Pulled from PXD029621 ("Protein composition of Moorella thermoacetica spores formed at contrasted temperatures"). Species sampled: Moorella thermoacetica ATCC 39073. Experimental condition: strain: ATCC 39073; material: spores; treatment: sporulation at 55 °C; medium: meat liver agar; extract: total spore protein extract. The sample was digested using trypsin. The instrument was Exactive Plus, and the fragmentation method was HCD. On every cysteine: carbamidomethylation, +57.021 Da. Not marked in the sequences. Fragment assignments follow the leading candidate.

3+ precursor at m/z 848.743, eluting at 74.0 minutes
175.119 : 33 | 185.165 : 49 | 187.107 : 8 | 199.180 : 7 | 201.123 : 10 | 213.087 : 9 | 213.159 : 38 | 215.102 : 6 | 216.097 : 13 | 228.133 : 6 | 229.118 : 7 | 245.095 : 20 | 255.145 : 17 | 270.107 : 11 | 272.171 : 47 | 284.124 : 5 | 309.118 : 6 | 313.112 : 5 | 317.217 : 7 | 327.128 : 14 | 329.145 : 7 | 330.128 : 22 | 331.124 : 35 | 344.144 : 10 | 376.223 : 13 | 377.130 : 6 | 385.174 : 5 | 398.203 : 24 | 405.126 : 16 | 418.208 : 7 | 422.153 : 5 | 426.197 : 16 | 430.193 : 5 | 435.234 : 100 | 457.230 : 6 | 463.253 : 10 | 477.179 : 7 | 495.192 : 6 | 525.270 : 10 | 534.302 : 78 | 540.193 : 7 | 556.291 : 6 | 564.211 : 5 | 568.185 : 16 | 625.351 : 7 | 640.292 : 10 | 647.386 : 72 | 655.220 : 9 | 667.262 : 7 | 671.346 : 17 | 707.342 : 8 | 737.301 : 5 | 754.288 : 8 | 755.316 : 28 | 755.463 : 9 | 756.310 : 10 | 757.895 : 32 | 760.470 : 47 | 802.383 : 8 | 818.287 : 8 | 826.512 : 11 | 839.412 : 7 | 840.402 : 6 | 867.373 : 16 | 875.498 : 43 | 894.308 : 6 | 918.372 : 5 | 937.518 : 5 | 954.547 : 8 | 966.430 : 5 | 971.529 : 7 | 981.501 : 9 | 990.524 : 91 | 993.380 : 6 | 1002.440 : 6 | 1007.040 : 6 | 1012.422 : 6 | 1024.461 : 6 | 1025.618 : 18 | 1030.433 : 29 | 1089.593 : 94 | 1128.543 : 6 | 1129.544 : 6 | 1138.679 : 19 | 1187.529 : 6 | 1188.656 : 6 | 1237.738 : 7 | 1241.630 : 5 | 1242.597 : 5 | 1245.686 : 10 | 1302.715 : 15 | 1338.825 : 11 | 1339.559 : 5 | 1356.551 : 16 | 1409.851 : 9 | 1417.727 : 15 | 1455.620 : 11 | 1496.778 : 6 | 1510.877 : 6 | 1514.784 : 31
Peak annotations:
  175.12 y1 +R
  272.17 y2 +P
  435.23 y3 +Y
  534.30 y4 +V
  647.39 y5 +L
  760.47 y6 +L
  875.50 y7 +D
  990.52 y8 +D
  1089.59 y9 +V
  1188.66 y10 +V
  1245.69 y11 +G
  1417.73 y13 +DG
  1514.78 y14 +P
  757.90 y14(2+)
  213.16 b2 +VI
  376.22 b3 +Y
  463.25 b4 +S
  707.34 b6 +PM[Oxidation]
  867.37 b7 +C
  1030.43 b8 +Y
  1356.55 b12
  1455.62 b13 +V
  255.15 y2-NH3
  418.21 y3-NH3
  1496.78 y14-H2O
  1012.42 b8-H2O
  185.17 a2
  1002.44 a8
  187.11 internal VD-CO
  201.12 internal DL-CO
  213.09 internal PD
  215.10 internal VD
  229.12 internal DL
  245.10 internal PM[Oxidation]
  270.11 internal PDG
  327.13 internal PDGG
  329.15 internal DGGV
  330.13 internal VDD
  344.14 internal DDL
  405.13 internal PM[Oxidation]C
  426.20 internal PDGGV
  457.23 internal DDLL
  495.19 internal YSPM[Oxidation]
  525.27 internal PDGGVV
  568.19 internal PM[Oxidation]CY
Interpretation: VIYSPM[Oxidation]CYPDGGVVDDLLVYPR (very strong, 99%)
Chemical formula: C115H174N26O35S2
Matched intensity: 70%
Bond coverage: 18 of 21
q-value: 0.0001
Precursor neutral mass: 2543.207 Da
Residues the ladder does not order: V1-I2, P5-M6, D10-G11